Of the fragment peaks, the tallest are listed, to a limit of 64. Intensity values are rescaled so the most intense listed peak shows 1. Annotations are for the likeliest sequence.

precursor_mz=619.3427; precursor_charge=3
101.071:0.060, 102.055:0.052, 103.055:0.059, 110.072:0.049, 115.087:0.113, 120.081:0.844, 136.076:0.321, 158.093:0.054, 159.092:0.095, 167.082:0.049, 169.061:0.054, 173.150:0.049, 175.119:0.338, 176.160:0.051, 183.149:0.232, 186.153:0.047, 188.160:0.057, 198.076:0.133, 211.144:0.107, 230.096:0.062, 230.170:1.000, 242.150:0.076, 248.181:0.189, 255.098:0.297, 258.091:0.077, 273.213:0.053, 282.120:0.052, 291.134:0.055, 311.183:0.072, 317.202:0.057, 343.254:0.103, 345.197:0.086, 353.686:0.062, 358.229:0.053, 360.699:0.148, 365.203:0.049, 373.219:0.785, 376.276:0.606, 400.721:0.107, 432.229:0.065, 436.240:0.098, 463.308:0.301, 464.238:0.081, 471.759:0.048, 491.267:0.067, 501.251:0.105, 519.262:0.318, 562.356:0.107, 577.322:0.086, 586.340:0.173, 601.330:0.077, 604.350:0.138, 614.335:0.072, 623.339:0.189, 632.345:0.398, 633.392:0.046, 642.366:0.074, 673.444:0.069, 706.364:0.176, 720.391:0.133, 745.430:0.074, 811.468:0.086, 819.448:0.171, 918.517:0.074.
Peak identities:
376.276  y1 +K(+229.16)
463.308  y2 +S
623.339  y3 +C(+57.02)
720.391  y4 +P
360.699  y4²⁺
317.202  b1 +(+229.16)-S
464.238  b2 +M(+15.99)
577.322  b3 +L
706.364  b4 +E
819.448  b5 +L
918.517  b6 +V
642.366  b4-CH4SO
436.240  a2
102.055  Imm-E
120.081  Imm-F
230.170  cleaved tag
Shortlist:
  (+229.16)-SM(+15.99)LELVFAPC(+57.02)SK(+229.16) [firm]
PTMs: a TMT 6/10/11-plex tag on the N-terminus, oxidation on M2, carbamidomethylation on C10 and a TMT 6/10/11-plex tag on K12
Elemental formula: C77[13C]8H140N16[15N]2O23S2
Precursor error: +4.0 ppm
Bonds covered: 10 of 11
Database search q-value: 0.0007
Observed mass: 1855.006 Da
Residues the ladder does not order: F7-A8

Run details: Sample from Emiliania huxleyi. enzyme=trypsin. Note that the data were acquired on Q Exactive HF with HCD fragmentation.